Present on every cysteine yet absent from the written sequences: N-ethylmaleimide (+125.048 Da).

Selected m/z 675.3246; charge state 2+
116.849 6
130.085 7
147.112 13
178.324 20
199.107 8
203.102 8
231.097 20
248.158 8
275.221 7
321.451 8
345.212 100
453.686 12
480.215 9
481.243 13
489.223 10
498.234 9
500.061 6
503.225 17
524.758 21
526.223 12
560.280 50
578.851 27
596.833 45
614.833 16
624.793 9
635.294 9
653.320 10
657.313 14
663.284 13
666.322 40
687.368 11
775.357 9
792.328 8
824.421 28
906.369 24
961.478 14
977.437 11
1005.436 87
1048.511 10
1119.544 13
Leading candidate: TEASHHENVPTK, 99%
Molecular formula: C56H88N18O21
Calculated monoisotopic mass: 1348.6371 Da
Error: -1.8 ppm
Peptide ends: one end was not made by the enzyme
Peaks accounted for: 147.112 is y1, 248.158 is y2, 345.212 is y3, 687.368 is y6, 824.421 is y7, 961.478 is y8, 481.243 is y8 2+, 1048.511 is y9, 524.758 is y9 2+, 1119.544 is y10, 560.280 is y10 2+, 624.793 is y11 2+, 231.097 is b2, 526.223 is b5, 663.284 is b6, 792.328 is b7, 906.369 is b8, 453.686 is b8 2+, 1005.436 is b9, 503.225 is b9 2+, 130.085 is y1-NH3, 203.102 is a2, 977.437 is a9, 666.322 is prec-H2O 2+, 199.107 is int. PT, 480.215 is int. HENV

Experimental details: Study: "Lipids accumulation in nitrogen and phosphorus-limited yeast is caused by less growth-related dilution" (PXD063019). Organisms in this study: Yarrowia lipolytica and Rhodotorula toruloides. Experimental condition: strain: IFO0880; material: cells; method: label-free data-dependent acquisition, Orbitrap Fusion Lumos. Proteolysis: trypsin. Ions fragmented via HCD.